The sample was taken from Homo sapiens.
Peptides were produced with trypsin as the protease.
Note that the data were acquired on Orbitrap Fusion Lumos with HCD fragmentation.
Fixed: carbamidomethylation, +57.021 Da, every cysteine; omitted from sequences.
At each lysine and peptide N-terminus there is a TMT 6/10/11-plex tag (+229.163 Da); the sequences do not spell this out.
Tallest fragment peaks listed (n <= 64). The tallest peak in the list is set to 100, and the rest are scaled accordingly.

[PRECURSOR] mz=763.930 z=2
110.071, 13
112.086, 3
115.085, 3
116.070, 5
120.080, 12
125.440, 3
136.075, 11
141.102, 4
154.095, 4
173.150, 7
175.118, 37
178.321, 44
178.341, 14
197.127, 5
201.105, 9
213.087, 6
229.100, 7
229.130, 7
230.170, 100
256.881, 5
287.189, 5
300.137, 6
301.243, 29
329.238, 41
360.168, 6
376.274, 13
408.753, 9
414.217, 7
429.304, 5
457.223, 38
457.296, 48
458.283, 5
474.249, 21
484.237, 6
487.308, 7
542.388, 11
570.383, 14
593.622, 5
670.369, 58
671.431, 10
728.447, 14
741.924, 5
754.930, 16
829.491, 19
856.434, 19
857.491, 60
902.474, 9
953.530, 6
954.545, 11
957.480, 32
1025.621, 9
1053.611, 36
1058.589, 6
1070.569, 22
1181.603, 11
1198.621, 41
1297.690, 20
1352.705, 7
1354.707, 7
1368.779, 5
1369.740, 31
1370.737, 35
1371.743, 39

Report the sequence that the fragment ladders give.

Charge 2+ and m/z 763.930 put the neutral mass of the precursor at 1525.845 Da.

y series, read from the C-terminus, beginning at water plus a proton (19.018):
y1 175.118: +156.100 = R
y 474.249: +299.131 = an unassigned stretch
y 670.369: +196.120 = possibly P + V
y 856.434: +186.065 = possibly W, or A + D, or E + G
y 957.480: +101.046 = T
y 1070.569: +113.089 = L/I
y 1198.621: +128.052 = Q
MH+ exceeds the last y ion by 328.23, corresponding to V with the terminal +229.16

b ions in order from the N-terminus, measured from a proton (1.007):
b1 329.238: +328.231 = V with the terminal +229.16
b2 457.296: +128.058 = Q
b3 570.383: +113.087 = L/I
b4 671.431: +101.048 = T
b5 728.447: +57.016 = G
b6 857.491: +129.044 = E
b7 954.545: +97.054 = P
b8 1053.611: +99.066 = V

Together the steps give VQLTGEPV[299.131]R, with each open stretch written as its mass. Any L could be I.

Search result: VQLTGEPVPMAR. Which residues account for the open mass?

- PMA: calculated 299.130, observed 299.131
Whole peptide: calculated 1525.849 Da, measured 1525.845.

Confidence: secure
Peak identities: 175.12 [y1 +R], 474.25 [y4 +PMA], 670.37 [y6 +PV], 856.43 [y8 +GE], 957.48 [y9 +T], 1070.57 [y10 +L], 1198.62 [y11 +Q], 329.24 [b1 +V], 457.30 [b2 +Q], 570.38 [b3 +L], 671.43 [b4 +T], 728.45 [b5 +G], 857.49 [b6 +E], 954.55 [b7 +P], 1053.61 [b8 +V], 229.13 [y2-NH3], 360.17 [y3-NH3], 457.22 [y4-NH3], 1181.60 [y11-NH3], 301.24 [a1], 429.30 [a2], 542.39 [a3], 829.49 [a6], 1025.62 [a8], 754.93 [precursor-H2O²⁺], 197.13 [internal PV], 201.11 [internal PM-CO], 229.10 [internal PM], 300.14 [internal PMA], 112.09 [Imm-R-NH3], 230.17 [whole tag]